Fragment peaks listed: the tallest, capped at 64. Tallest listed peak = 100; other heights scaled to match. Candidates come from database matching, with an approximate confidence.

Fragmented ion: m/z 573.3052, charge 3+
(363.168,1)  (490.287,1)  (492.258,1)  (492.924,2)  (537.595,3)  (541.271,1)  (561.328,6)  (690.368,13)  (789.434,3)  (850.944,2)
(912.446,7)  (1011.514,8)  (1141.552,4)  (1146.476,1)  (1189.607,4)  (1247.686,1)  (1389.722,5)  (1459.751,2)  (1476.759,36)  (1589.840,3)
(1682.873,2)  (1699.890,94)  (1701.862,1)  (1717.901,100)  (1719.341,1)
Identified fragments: y3 at 490.287; y12+++ at 492.924; y4 at 561.328; y5 at 690.368; y6 at 789.434; b8-NH3 at 912.446; b9-NH3 at 1011.514; y9 at 1189.607; y11 at 1389.722; y12 at 1476.759; y13 at 1589.840; p at 1717.901
Top hit: QISSLRDEVEAK[+86.0368]EK 90%
Modifications: hydroxyisobutyrylation on K12; Bond coverage: 8 of 13; Protein match: Kinesin-1 heavy chain (Kif5b, Q61768); Position in protein: 715-728; Organism: Mus musculus; Observed mass: 1716.894 Da; Order not fixed by the main ion series: S4-L5, R6-E8, K12-K14

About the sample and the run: Origin (species): Mus musculus. Sample details: material: kidney. The protein sample was treated with trypsin for digestion. MS instrument: timsTOF Pro. The software merged each recognised isotope cluster into one peak at charge 1.